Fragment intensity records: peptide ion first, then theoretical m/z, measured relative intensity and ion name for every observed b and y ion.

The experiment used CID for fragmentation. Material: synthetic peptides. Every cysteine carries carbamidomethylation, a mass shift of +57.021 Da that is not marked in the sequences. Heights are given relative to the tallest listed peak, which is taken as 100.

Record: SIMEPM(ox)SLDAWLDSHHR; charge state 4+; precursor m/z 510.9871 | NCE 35
mz=150.417 int=1 "y(3)^3";
mz=175.119 int=2 "y(1)";
mz=201.123 int=31 "b(2)";
mz=225.122 int=1 "y(3)^2";
mz=255.465 int=1 "y(6)^3";
mz=268.638 int=4 "y(4)^2";
mz=312.178 int=3 "y(2)";
mz=317.491 int=1 "y(7)^3";
mz=326.152 int=2 "y(5)^2";
mz=332.164 int=5 "b(3)";
mz=341.170 int=2 "y(8)^3";
mz=379.513 int=3 "y(9)^3";
mz=382.694 int=11 "y(6)^2";
mz=417.207 int=14 "y(10)^3";
mz=446.218 int=19 "y(11)^3";
mz=449.237 int=2 "y(3)";
mz=461.206 int=18 "b(4)";
mz=475.733 int=26 "y(7)^2";
mz=495.230 int=14 "y(12)^3";
mz=511.252 int=1 "y(8)^2";
mz=527.581 int=93 "y(13)^3";
mz=536.269 int=2 "y(4)";
mz=558.259 int=8 "b(5)";
mz=568.765 int=77 "y(9)^2";
mz=570.595 int=6 "y(14)^3";
mz=622.943 int=1 "b(16)^3";
mz=625.307 int=25 "y(10)^2";
mz=651.296 int=7 "y(5)";
mz=651.970 int=3 "y(16)^3";
mz=668.823 int=100 "y(11)^2";
mz=705.295 int=11 "b(6)";
mz=742.341 int=2 "y(12)^2";
mz=764.380 int=3 "y(6)";
mz=790.867 int=30 "y(13)^2";
mz=792.327 int=19 "b(7)";
mz=855.389 int=1 "y(14)^2";
mz=865.382 int=1 "b(15)^2";
mz=905.411 int=1 "b(8)";
mz=920.909 int=1 "y(15)^2";
mz=950.459 int=1 "y(7)";
mz=1020.438 int=2 "b(9)";
mz=1021.496 int=1 "y(8)";
mz=1091.475 int=1 "b(10)";
mz=1336.639 int=1 "y(11)"

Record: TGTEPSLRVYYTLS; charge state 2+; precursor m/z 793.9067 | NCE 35
mz=260.124 int=1 "b(3)";
mz=320.182 int=2 "y(3)";
mz=389.167 int=6 "b(4)";
mz=451.243 int=1 "y(7)^2";
mz=483.245 int=8 "y(4)";
mz=486.219 int=1 "b(5)";
mz=551.301 int=1 "y(9)^2";
mz=552.788 int=3 "b(10)^2";
mz=573.251 int=1 "b(6)";
mz=599.827 int=3 "y(10)^2";
mz=634.320 int=14 "b(11)^2";
mz=646.308 int=6 "y(5)";
mz=664.348 int=2 "y(11)^2";
mz=684.843 int=88 "b(12)^2";
mz=686.336 int=3 "b(7)";
mz=714.872 int=5 "y(12)^2";
mz=741.385 int=100 "b(13)^2";
mz=745.377 int=2 "y(6)";
mz=842.437 int=7 "b(8)";
mz=901.478 int=7 "y(7)";
mz=941.505 int=14 "b(9)";
mz=1014.562 int=1 "y(8)";
mz=1101.594 int=1 "y(9)";
mz=1104.568 int=29 "b(10)";
mz=1198.647 int=32 "y(10)";
mz=1267.632 int=24 "b(11)";
mz=1327.689 int=2 "y(11)";
mz=1368.679 int=12 "b(12)";
mz=1428.737 int=1 "y(12)";
mz=1481.763 int=1 "b(13)"

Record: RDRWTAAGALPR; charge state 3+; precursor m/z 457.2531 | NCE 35
mz=136.571 int=1 "b(2)^2";
mz=136.589 int=1 "y(2)^2";
mz=175.119 int=14 "y(1)";
mz=193.132 int=2 "y(3)^2";
mz=257.161 int=1 "y(5)^2";
mz=272.135 int=39 "b(2)";
mz=272.172 int=39 "y(2)";
mz=292.679 int=2 "y(6)^2";
mz=307.662 int=4 "b(4)^2";
mz=328.198 int=23 "y(7)^2";
mz=358.185 int=8 "b(5)^2";
mz=378.722 int=1 "y(8)^2";
mz=385.256 int=23 "y(3)";
mz=393.704 int=9 "b(6)^2";
mz=428.236 int=7 "b(3)";
mz=429.222 int=13 "b(7)^2";
mz=456.293 int=1 "y(4)";
mz=471.761 int=4 "y(9)^2";
mz=493.252 int=39 "b(9)^2";
mz=513.314 int=71 "y(5)";
mz=549.794 int=100 "b(10)^2";
mz=549.812 int=100 "y(10)^2";
mz=584.352 int=53 "y(6)";
mz=598.320 int=23 "b(11)^2";
mz=607.325 int=39 "y(11)^2";
mz=614.316 int=1 "b(4)";
mz=655.389 int=62 "y(7)";
mz=715.363 int=1 "b(5)";
mz=756.436 int=9 "y(8)";
mz=786.401 int=1 "b(6)";
mz=857.438 int=1 "b(7)";
mz=914.459 int=1 "b(8)";
mz=942.516 int=10 "y(9)";
mz=985.496 int=3 "b(9)";
mz=1098.580 int=1 "b(10)";
mz=1098.617 int=1 "y(10)"

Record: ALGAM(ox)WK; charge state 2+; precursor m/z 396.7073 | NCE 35
mz=147.113 int=3 "y(1)";
mz=185.128 int=25 "b(2)";
mz=242.150 int=2 "b(3)";
mz=276.136 int=1 "y(4)^2";
mz=304.647 int=1 "y(5)^2";
mz=313.187 int=1 "b(4)";
mz=333.192 int=2 "y(2)";
mz=361.189 int=8 "y(6)^2";
mz=460.222 int=1 "b(5)";
mz=480.228 int=2 "y(3)";
mz=551.265 int=2 "y(4)";
mz=608.286 int=100 "y(5)";
mz=646.302 int=1 "b(6)";
mz=721.370 int=1 "y(6)"